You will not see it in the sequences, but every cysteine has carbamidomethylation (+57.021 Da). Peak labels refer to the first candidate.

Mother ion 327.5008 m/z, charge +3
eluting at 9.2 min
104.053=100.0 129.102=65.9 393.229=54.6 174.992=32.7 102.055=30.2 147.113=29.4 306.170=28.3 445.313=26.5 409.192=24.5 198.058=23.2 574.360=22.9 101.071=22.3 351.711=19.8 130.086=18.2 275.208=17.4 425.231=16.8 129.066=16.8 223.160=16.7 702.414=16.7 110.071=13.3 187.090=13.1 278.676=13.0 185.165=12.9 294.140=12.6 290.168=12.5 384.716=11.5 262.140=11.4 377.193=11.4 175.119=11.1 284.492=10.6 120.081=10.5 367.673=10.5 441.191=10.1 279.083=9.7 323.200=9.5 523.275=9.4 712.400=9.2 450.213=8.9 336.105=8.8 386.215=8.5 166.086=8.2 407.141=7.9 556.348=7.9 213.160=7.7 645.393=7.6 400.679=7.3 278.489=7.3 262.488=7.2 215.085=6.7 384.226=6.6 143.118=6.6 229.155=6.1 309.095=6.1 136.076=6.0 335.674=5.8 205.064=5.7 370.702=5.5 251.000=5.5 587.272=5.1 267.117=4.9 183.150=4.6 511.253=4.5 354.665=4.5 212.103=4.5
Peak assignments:
mz,ion
102.055,immonium E
104.053,immonium M
129.102,y_1-H2O+
130.086,y_1-NH3+
147.113,y_1+
215.085,b_2-CH4SO+
223.160,y_4++
275.208,y_2+
278.676,y_5-H2O++
279.083,b_2+
306.170,parent-CH4SO+++
323.200,y_6++
336.105,b_3+
351.711,y_7++
393.229,y_8-CH4SO++
407.141,b_4+
425.231,y_8++
445.313,y_4+
556.348,y_5-H2O+
574.360,y_5+
645.393,y_6+
702.414,y_7+
Candidate peptides:
* MM(ox)GAEGLKK 0.70
* M(ox)MGAEGLKK 0.30
Precursor neutral mass: 979.481 Da

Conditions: Protease: trypsin. The instrument in this experiment was Orbitrap Exploris 480; ions were fragmented by HCD.